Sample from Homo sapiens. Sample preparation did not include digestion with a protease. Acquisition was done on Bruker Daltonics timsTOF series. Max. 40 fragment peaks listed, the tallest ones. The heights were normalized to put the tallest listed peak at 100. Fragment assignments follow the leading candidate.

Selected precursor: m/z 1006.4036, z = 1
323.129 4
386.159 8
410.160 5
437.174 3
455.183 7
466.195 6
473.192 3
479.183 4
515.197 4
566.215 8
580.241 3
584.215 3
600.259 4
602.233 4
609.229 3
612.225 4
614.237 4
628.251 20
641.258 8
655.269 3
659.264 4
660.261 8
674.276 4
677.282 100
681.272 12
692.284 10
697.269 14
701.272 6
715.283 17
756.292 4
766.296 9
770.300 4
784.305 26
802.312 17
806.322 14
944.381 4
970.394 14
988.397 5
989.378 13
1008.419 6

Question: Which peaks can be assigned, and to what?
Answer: 677.282 (y6), 806.322 (y7), 628.251 (b6), 715.283 (b7), 802.312 (b8), 659.264 (y6-H2O), 660.261 (y6-NH3), 697.269 (b7-H2O), 784.305 (b8-H2O), 600.259 (a6), 988.397 (prec-H2O), 989.378 (prec-NH3), 386.159 (int PNSS), 473.192 (int PNSSS)

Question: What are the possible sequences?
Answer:
* AEEPNSSSW	near certain, 99%

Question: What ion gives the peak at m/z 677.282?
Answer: At m/z 677.282: y6, corresponding to the last 6 residues (PNSSSW), charge 1+.